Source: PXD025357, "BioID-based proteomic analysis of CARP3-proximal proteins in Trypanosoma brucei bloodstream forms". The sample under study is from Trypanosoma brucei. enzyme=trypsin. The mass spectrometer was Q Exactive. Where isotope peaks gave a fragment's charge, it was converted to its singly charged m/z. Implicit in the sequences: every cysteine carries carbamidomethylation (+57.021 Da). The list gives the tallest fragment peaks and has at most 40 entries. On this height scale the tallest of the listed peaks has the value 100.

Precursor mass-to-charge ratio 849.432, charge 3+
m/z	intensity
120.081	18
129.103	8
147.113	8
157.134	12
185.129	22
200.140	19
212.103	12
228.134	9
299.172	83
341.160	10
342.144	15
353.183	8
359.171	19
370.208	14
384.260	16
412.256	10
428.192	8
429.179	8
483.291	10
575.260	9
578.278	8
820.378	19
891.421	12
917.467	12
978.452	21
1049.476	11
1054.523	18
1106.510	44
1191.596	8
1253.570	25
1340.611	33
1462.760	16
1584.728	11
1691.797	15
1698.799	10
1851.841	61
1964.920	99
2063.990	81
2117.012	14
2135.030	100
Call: LANIAVLCNDASLHHNAATGQVEK (99%)
Elemental formula: C107H176N34O36S
Explained intensity: 66%
Bonds covered: 11 of 23
Source protein: Calcium-transporting ATPase (Tb05.27M3.570, Q57Z55)
Organism: Trypanosoma brucei
Measured neutral mass: 2545.274 Da
Residues the ladder does not order: L1-A2, N9-L13, N16-E23
Peak labels:
- y1-H2O, 129.103
- y1, 147.113
- a2, 157.134
- b2, 185.129
- int(NI-CO), 200.140
- int(NI), 228.134
- b3, 299.172
- int(ANIA), 370.208
- a4, 384.260
- b4, 412.256
- b5, 483.291
- y9, 917.467
- y10, 1054.523
- y11, 1191.596
- y16, 1691.797
- y17, 1851.841
- y18, 1964.920
- y19, 2063.990
- y20-H2O, 2117.012
- y20, 2135.030